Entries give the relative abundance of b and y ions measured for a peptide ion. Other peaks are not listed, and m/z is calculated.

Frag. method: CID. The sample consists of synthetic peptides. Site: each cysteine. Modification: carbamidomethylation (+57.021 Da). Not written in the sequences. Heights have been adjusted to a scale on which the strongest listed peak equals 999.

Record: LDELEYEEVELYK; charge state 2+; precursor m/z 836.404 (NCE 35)
[310.176, 120] y2
[358.161, 170] b3
[423.260, 120] y3
[471.245, 140] b4
[536.763, 30] y8^2
[552.303, 310] y4
[600.288, 210] b5
[601.285, 60] y9^2
[651.371, 170] y5
[657.827, 20] y10^2
[722.348, 110] y11^2
[763.351, 200] b6
[779.862, 70] y12^2
[780.414, 310] y6
[892.393, 140] b7
[909.456, 500] y7
[1021.436, 110] b8
[1072.520, 999] y8
[1120.505, 250] b9
[1201.562, 609] y9
[1249.547, 170] b10
[1314.646, 200] y10
[1362.631, 160] b11
[1443.689, 50] y11
[1525.694, 180] b12
[1558.716, 20] y12

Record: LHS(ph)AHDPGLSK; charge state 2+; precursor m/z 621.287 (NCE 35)
[234.145, 40] y2
[251.150, 110] b2
[313.626, 30] b5^2
[371.139, 10] b6^2
[377.198, 70] y7^2
[404.250, 20] y4
[412.717, 10] y8^2
[418.149, 10] b3
[448.177, 10] b8^2
[489.186, 30] b4
[496.216, 40] y9^2
[501.303, 999] y5
[504.719, 40] b9^2
[548.235, 90] b10^2
[564.745, 150] y10^2
[616.330, 10] y6
[741.272, 599] b6
[753.389, 50] y7
[824.426, 110] y8
[895.346, 10] b8
[991.424, 110] y9
[1008.430, 40] b9
[1095.462, 30] b10

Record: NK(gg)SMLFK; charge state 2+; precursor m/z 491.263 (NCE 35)
[147.113, 40] y1
[288.134, 50] b4^2
[294.181, 300] y2
[313.173, 10] y5^2
[344.676, 40] b5^2
[357.188, 549] b2
[407.265, 140] y3
[418.210, 250] b6^2
[434.241, 999] y6^2
[444.220, 90] b3
[538.306, 190] y4
[575.261, 80] b4
[625.338, 989] y5
[688.345, 210] b5
[835.413, 300] b6
[867.476, 40] y6

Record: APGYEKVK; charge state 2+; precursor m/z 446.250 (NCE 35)
[147.113, 10] y1
[169.097, 100] b2
[246.181, 200] y2
[362.205, 160] y6^2
[389.182, 20] b4
[410.732, 999] y7^2
[503.319, 30] y4
[518.225, 130] b5
[723.404, 390] y6
[745.388, 20] b7
[820.456, 20] y7

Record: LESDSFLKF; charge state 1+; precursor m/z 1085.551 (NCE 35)
[330.166, 170] b3
[407.265, 170] y3
[445.193, 330] b4
[532.225, 430] b5
[554.334, 200] y4
[641.366, 659] y5
[679.293, 739] b6
[756.393, 500] y6
[792.377, 989] b7
[843.425, 999] y7
[920.472, 689] b8
[972.467, 60] y8

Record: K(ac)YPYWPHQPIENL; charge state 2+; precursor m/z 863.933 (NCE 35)
[334.176, 200] b2
[375.187, 20] y3
[431.229, 60] b3
[488.271, 10] y4
[507.745, 20] b7^2
[567.291, 20] y9^2
[571.775, 60] b8^2
[585.324, 310] y5
[594.292, 140] b4
[620.301, 10] b9^2
[676.843, 50] b10^2
[697.349, 370] y11^2
[713.383, 140] y6
[741.364, 170] b11^2
[778.880, 330] y12^2
[780.372, 669] b5
[798.386, 220] b12^2
[850.442, 120] y7
[947.495, 739] y8
[1014.483, 90] b7
[1133.574, 280] y9
[1142.542, 360] b8
[1239.595, 20] b9
[1296.637, 50] y10
[1352.679, 80] b10
[1393.690, 999] y11
[1481.721, 40] b11
[1556.753, 20] y12

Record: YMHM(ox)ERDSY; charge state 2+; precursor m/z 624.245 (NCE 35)
[269.113, 20] y2
[295.111, 20] b2
[432.170, 111] b3
[477.193, 999] y7^2
[490.192, 101] b7^2
[533.708, 262] b8^2
[540.241, 61] y4
[542.713, 172] y8^2
[579.205, 81] b4
[669.284, 81] y5
[708.248, 30] b5
[816.319, 141] y6
[864.349, 10] b6
[953.378, 101] y7
[979.376, 20] b7

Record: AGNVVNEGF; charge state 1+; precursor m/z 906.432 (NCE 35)
[342.177, 100] b4
[352.150, 29] y3
[441.246, 342] b5
[466.193, 285] y4
[555.289, 185] b6
[565.262, 342] y5
[664.330, 86] y6
[684.331, 999] b7
[741.353, 999] b8
[778.373, 71] y7